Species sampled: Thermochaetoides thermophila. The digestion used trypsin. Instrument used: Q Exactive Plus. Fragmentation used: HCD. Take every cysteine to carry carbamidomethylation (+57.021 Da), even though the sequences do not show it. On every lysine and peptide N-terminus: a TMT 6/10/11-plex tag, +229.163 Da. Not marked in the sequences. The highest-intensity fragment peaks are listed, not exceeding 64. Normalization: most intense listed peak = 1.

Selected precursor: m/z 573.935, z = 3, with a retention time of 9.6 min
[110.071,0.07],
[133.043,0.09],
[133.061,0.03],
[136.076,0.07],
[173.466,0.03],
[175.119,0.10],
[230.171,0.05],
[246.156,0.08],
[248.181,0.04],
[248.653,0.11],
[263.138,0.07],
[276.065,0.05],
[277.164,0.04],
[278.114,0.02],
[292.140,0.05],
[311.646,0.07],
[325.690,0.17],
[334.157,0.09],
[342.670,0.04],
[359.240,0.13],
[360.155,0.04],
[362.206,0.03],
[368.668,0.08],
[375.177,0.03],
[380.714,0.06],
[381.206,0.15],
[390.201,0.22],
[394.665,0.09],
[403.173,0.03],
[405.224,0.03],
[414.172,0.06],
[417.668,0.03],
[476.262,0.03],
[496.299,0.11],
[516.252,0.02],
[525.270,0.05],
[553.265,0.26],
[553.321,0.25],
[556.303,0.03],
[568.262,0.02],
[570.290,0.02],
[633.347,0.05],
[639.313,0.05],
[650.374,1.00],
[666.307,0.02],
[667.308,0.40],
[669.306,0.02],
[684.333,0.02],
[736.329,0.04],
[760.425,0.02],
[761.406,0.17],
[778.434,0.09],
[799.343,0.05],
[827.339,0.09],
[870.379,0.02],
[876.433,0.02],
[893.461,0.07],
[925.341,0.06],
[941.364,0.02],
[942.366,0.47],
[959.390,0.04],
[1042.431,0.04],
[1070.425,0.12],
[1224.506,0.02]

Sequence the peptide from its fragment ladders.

The precursor has m/z 573.935 and charge 3+, which gives a neutral mass of 1718.783 Da.

Start at 19.018 (water plus a proton) and follow the y series from the C-terminus:
y1 175.119: +156.101 = R
y2 246.156: +71.037 = A
y3 359.240: +113.084 = L/I
y4 496.299: +137.059 = H
y5 553.321: +57.022 = G
y6 650.374: +97.053 = P
y7 778.434: +128.060 = Q
y8 893.461: +115.027 = D
From the last y ion to the whole peptide (MH+): 826.33 = an unread stretch

b-ion series, N-terminus onward, starting at 1.007 (a proton):
b1 390.201: +389.194 = C(+57.02) with the terminal +229.16
b2 553.265: +163.064 = Y
b3 667.308: +114.043 = N
b4 827.339: +160.031 = C(+57.02)
b5 942.366: +115.027 = D
b6 1070.425: +128.059 = Q
b8 1224.506: +154.081 = a gap that fits G + P (order open)

The assignment is CYNCDQPGHLAR, and calculation gives its mass as 1718.782 Da. Caveat: nothing in these steps tells L from I.

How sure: confident
Annotation: 110.071 = imm(H) | 133.043 = imm(C(cam)) | 136.076 = imm(Y) | 175.119 = y1 | 230.171 = intact tag | 246.156 = y2 | 248.653 = y4^2 | 276.065 = internal CD | 277.164 = y5^2 | 278.114 = internal YN | 292.140 = internal PGH | 325.690 = y6^2 | 359.240 = y3 | 362.206 = a1 | 381.206 = y7-NH3^2 | 390.201 = b1 | 405.224 = internal PGHL | 476.262 = internal PGHLA | 496.299 = y4 | 525.270 = a2 | 553.265 = b2 | 553.321 = y5 | 568.262 = precursor-NH3^3 | 633.347 = y6-NH3 | 639.313 = a3 | 650.374 = y6 | 667.308 = b3 | 761.406 = y7-NH3 | 778.434 = y7 | 799.343 = a4 | 827.339 = b4 | 876.433 = y8-NH3 | 893.461 = y8 | 925.341 = b5-NH3 | 942.366 = b5 | 1042.431 = a6 | 1070.425 = b6 | 1224.506 = b8